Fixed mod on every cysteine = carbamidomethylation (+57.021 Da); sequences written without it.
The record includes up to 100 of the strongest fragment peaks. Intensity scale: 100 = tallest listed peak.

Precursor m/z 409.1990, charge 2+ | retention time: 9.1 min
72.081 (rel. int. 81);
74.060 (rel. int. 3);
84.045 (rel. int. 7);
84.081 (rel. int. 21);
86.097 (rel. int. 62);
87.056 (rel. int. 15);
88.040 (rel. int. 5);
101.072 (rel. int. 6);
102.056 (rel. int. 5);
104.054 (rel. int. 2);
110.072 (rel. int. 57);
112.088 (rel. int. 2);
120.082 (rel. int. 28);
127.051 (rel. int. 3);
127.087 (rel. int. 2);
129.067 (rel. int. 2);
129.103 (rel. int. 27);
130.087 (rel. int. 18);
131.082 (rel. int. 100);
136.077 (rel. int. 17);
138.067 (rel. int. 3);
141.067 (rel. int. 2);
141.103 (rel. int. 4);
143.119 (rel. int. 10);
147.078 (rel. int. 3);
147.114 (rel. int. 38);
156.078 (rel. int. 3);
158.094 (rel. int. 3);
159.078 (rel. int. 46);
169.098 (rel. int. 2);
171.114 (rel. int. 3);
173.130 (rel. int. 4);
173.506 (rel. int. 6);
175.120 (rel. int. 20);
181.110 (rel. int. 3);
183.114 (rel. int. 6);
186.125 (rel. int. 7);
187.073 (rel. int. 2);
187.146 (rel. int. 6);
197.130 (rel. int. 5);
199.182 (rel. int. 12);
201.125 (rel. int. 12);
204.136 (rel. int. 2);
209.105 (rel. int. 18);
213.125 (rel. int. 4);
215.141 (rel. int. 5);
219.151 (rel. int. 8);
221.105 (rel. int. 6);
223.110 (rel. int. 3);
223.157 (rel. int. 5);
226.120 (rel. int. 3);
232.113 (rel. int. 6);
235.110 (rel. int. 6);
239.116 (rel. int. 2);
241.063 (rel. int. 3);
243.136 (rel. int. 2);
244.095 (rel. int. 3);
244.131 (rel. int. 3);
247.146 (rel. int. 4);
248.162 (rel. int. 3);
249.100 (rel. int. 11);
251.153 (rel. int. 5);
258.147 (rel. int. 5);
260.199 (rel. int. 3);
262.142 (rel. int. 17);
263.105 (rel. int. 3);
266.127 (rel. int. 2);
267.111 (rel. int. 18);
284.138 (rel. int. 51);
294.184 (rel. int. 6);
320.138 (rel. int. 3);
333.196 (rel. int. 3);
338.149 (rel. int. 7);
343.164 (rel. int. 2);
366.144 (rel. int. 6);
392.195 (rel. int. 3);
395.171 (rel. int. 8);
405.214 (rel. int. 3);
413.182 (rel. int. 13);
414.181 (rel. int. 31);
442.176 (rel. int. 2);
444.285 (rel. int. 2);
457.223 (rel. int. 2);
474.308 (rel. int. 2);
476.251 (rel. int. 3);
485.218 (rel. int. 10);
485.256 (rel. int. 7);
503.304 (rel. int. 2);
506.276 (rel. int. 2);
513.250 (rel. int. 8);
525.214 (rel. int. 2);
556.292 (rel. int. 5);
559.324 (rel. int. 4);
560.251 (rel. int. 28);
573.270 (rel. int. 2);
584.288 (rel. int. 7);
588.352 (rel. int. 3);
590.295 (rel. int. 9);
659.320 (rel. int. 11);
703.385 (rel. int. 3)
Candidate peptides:
1) SAVFEHAG (confidence 0.99)
Calculated monoisotopic mass: 816.3766 Da
Mass error: +8.3 ppm
Bond coverage: 5 of 7
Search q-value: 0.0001
From protein: Adenylyl cyclase-associated protein (SRV2, P17555)
Protein's organism: Saccharomyces cerevisiae
Precursor neutral mass: 816.383 Da
Assigned peaks:
  72.081 imm. V
  84.045 imm. E-H2O
  102.056 imm. E
  110.072 imm. H
  120.082 imm. F
  129.067 y2-H2O
  131.082 a2
  141.067 b2-H2O
  143.119 internal AV-CO
  147.078 y2
  159.078 b2
  171.114 internal AV
  181.110 internal HA-CO
  209.105 internal HA
  219.151 internal VF-CO
  239.116 internal EH-CO
  247.146 internal VF
  249.100 internal EH-H2O
  258.147 b3
  266.127 y3-H2O
  267.111 internal EH
  284.138 y3
  320.138 internal EHA-H2O
  338.149 internal EHA
  395.171 y4-H2O
  405.214 b4
  413.182 y4
  414.181 internal FEH
  485.218 internal FEHA
  513.250 internal VFEH
  560.251 y5
  659.320 y6

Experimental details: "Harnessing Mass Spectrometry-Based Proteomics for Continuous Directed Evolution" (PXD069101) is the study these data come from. Species: Saccharomyces cerevisiae. Yeast OrthoRep populations carrying the Arabidopsis methionine synthases AtMS1 or AtMS2 were continuously evolved under rising selenomethionine in methionine-free medium. Label-free untargeted proteomics compared evolved with unevolved (starter) populations of each enzyme to assess target enzyme abundance and host methionine metabolic adaptation. Sample details: method: nano C18 LC, Orbitrap Fusion DDA, label-free. Protease used: trypsin. The peptide ions were fragmented by HCD.